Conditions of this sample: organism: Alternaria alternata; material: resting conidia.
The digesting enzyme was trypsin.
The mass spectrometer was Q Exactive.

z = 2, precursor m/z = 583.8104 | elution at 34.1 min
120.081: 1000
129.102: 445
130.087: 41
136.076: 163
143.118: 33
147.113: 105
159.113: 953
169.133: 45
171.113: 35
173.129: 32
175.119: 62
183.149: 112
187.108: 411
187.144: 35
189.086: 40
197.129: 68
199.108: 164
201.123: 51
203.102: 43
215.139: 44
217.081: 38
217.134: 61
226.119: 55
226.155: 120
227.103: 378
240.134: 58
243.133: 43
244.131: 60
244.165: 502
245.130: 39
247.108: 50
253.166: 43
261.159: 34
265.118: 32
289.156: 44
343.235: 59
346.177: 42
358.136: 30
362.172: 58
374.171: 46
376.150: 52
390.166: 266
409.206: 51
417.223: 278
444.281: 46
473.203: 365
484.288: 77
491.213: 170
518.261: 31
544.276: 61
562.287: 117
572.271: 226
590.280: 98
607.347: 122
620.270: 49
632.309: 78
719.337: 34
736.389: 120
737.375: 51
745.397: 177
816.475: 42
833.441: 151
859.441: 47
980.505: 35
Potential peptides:
1. SVFPEYTVPK [99%]
Chemical formula: C56H83N11O16
Theoretical neutral mass: 1165.6019 Da
Precursor mass error: +3.7 ppm
Explained intensity: 72%
Backbone bonds with an ion: 8 of 9
Cleavage: one end was not made by the enzyme
Peak identities:
y1	147.113
y2	244.165
y3	343.235
y4	444.281
y5	607.347
y6	736.389
y7	833.441
y7++	417.223
y8	980.505
b2	187.108
y1-H2O	129.102
y1-NH3	130.087
y2-H2O	226.155
a2	159.113
VP-CO internal	169.133
TV-CO internal	173.129
VP internal	197.129
PE-CO internal	199.108
TV internal	201.123
FP-CO internal	217.134
PE internal	227.103
FP internal	245.130
YT-H2O internal	247.108
YT internal	265.118
FPE internal	374.171
PEY internal	390.166
PEYT internal	491.213
PEYTV internal	590.280
imm(F)	120.081
imm(Y)	136.076